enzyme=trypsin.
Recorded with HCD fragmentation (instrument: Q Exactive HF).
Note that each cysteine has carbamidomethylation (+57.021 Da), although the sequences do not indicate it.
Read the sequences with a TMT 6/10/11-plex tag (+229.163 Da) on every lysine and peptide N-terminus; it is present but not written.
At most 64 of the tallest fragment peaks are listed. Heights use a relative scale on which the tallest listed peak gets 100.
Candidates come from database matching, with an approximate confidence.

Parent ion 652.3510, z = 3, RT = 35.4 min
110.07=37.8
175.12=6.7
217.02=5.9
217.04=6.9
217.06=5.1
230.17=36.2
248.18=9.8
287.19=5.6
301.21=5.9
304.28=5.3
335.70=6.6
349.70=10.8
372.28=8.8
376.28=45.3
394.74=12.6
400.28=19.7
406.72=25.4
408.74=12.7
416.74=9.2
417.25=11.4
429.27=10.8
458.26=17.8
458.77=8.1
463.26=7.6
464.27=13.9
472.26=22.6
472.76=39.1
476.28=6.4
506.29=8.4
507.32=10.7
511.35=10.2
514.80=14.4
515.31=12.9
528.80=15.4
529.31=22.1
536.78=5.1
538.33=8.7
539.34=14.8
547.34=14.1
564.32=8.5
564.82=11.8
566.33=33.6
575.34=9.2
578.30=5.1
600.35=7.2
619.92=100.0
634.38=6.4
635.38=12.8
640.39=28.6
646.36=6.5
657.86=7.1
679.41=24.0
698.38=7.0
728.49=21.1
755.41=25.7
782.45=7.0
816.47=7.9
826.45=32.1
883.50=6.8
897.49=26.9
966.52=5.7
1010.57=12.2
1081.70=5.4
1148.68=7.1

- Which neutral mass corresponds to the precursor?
  1954.031 Da = 3 × (m/z − 1.00728).

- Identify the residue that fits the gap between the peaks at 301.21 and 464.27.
  Delta = 163.06; match: tyrosine (Y) (residue mass 163.06).

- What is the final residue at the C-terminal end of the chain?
  Lysine, K.

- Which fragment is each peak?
  y1 376.28, y2 507.32, y3 635.38, y4 782.45, b1 301.21, b2 464.27, b4 698.38, b4^2 349.70, b5^2 406.72, b7^2 536.78, y6-CH4SO 966.52, b8-H2O^2 578.30, imm H 110.07, intact tag 230.17

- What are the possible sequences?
  1) AYPHNLM(+15.99)TFQMK (almost certain)
Probable second peptide in the scan: AQHLHQLAADTYK (3+), giving b2 429.27, y2 539.34, b3 566.33, y3 640.39, b4 679.41, y4 755.41, b5 816.47, y5 826.45, y6 897.49, y7 1010.57